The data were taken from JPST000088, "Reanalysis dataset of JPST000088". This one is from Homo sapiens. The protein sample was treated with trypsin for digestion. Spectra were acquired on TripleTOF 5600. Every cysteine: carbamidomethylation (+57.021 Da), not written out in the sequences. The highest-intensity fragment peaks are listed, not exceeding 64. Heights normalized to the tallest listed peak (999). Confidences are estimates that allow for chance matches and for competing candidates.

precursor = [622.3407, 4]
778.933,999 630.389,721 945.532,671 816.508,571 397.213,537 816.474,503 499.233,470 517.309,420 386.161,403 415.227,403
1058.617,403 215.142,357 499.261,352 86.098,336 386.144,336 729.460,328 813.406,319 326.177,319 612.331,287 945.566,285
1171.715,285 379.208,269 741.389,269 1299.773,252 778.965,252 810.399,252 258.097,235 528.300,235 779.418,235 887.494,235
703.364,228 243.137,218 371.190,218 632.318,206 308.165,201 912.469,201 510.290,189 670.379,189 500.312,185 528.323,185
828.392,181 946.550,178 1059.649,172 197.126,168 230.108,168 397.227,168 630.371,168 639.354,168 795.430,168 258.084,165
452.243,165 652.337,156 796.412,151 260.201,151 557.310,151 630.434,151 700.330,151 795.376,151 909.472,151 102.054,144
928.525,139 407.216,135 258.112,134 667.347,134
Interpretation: EITAIESSVPCQLLESVLQELK (99%)
Modifications: only the fixed ones; Intensity explained: 50%; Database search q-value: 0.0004; Observed mass: 2485.334 Da
Annotation:
mz,ion
86.098,imm(L/I)
102.054,a1
215.142,a2
243.137,b2
258.112,internal QE
260.201,y2
326.177,b3-H2O
397.213,b4-H2O
415.227,b4
500.312,a5
510.290,b5-H2O
517.309,y4
528.300,b5
630.389,y5
639.354,b6-H2O
729.460,y6
778.933,y13^2+
813.406,b8-H2O
816.474,y7
912.469,b9-H2O
928.525,y8-NH3
945.532,y8
1058.617,y9
1171.715,y10
1299.773,y11